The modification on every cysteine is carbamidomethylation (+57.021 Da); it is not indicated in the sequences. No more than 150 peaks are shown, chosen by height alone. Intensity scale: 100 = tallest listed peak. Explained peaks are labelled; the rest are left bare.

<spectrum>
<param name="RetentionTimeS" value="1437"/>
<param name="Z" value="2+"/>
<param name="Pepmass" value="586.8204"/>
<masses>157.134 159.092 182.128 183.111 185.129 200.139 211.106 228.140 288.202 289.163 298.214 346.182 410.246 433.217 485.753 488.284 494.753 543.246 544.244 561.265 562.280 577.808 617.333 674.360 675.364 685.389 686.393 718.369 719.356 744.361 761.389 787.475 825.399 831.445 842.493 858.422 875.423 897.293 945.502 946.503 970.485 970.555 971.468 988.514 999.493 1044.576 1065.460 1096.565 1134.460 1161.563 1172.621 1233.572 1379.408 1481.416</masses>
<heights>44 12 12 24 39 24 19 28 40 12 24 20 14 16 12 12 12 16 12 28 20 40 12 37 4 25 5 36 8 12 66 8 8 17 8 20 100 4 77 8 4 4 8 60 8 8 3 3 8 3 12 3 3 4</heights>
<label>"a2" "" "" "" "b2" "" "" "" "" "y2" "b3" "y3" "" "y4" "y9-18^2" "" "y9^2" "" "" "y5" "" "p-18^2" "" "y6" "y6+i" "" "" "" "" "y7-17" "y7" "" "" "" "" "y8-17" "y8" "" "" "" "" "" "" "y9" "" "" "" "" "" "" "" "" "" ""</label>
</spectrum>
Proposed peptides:
  ALLNSLQSGNR 99%
Explained intensity: 51% | Cleavages seen: 8 of 10 | Organism: Cicer arietinum

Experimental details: The sample derives from Cicer arietinum. Enzyme used for proteolysis: trypsin. The mass spectrometer used for acquisition was TripleTOF 6600.